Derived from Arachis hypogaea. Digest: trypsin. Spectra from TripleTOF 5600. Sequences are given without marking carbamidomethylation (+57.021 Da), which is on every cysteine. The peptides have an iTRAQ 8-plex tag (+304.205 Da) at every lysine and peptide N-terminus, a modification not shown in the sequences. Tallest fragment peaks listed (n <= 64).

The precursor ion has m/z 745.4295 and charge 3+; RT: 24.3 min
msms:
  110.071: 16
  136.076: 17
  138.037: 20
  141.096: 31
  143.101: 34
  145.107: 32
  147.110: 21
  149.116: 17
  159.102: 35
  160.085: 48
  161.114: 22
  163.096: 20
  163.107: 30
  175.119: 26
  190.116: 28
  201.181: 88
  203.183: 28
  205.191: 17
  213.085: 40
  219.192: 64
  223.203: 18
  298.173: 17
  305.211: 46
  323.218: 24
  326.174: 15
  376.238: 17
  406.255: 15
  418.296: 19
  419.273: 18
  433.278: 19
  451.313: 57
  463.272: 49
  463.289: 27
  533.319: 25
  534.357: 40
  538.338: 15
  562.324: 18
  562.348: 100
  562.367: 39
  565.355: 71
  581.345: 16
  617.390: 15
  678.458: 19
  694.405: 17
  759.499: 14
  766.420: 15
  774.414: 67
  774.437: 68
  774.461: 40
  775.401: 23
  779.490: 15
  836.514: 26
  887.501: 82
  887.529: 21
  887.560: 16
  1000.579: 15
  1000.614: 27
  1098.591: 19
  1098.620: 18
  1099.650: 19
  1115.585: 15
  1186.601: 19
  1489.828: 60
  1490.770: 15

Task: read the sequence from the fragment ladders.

Precursor at m/z 745.4295 and 3+, hence neutral mass 2233.267 Da.

For the y series, read from the C-terminus and start from water plus a proton (19.018):
y1 451.313: +432.295 = K(+304.21)
y2 565.355: +114.042 = N
y3 678.458: +113.103 = L/I
y4 779.490: +101.032 = T
y5 836.514: +57.024 = G
Last y -> MH+ (whole peptide): 1397.76 = an unread stretch

b ladder, read from the N-terminal end, beginning with a proton (1.007):
b1 406.255: +405.248 = T with the terminal +304.21
b2 463.289: +57.034 = G
b3 562.348: +99.059 = V
b5 774.437: +212.089 = possibly D + P
b7 1000.614: +226.177 = a mass that would fit L/I + L/I

Joining the ladders at b 1000.614 and y 836.514: 398.15 = an unread stretch

Reading, N- to C-terminus: TGV<212.089><226.177><398.15>GTLNK (unresolved stretches are given as masses). Read L as L or I.

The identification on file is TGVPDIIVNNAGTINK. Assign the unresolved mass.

PD weighs 212.080, for the gap of 212.089.
II weighs 226.168, for the gap of 226.177.
VNNA weighs 398.191, for the gap of 398.15.
Total: 2233.289 Da calculated, 2233.267 Da from the precursor.

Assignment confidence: 0.99
Identified fragments: 562.348: b3 | 887.501: b6 | 565.355: y2 | 774.437: b5 | 451.313: y1 | 305.211: tag ion | 534.357: a3 | 1000.614: b7 | 463.289: b2 | 836.514: y5 | 678.458: y3 | 1099.650: b8 | 779.490: y4 | 406.255: b1